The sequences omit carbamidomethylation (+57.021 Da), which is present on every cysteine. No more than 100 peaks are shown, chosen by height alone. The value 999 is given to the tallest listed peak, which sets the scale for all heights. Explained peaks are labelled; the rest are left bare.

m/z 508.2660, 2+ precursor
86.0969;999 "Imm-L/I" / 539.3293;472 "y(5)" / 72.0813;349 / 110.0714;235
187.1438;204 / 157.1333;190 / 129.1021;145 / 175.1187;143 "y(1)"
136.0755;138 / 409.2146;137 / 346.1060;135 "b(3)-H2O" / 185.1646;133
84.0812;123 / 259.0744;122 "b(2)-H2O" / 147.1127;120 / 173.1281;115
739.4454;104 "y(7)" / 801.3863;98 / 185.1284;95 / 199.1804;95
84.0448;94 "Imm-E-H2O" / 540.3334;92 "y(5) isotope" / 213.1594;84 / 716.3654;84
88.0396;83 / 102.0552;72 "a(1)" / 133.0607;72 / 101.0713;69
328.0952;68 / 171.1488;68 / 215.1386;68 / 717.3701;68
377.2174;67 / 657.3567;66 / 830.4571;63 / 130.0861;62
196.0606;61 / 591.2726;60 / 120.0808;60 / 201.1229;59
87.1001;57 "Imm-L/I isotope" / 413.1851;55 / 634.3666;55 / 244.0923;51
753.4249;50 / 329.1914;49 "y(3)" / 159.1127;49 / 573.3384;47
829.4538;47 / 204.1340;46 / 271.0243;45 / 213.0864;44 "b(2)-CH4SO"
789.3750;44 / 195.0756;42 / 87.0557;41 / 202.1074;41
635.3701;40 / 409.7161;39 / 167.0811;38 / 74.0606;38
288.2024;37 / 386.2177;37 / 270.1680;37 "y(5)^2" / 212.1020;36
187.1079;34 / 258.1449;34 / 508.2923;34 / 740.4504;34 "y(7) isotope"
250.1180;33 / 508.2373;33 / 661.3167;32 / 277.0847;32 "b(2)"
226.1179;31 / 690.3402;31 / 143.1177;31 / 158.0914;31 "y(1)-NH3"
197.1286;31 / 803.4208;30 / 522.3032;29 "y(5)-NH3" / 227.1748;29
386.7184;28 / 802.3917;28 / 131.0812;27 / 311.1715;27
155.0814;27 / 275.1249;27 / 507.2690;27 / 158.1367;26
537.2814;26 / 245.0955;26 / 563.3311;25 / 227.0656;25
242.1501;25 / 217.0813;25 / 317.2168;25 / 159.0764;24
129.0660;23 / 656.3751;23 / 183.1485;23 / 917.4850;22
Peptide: EM[Oxidation]SIPLGPR
Conf.: high
Modifications: oxidation on M2; Formula: C43H74N12O14S; Matched intensity: 33%; Bond coverage: 4 of 8

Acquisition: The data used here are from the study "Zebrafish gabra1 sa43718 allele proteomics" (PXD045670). The specimen is from Danio rerio. TCA precipitation, PreOmics iST tryptic digestion, C18 nanoLC (180 min gradient), Q Exactive Plus DDA top10 positive mode, label-free spectral counts. Sample details: material: whole brain homogenate. Enzyme used for proteolysis: trypsin.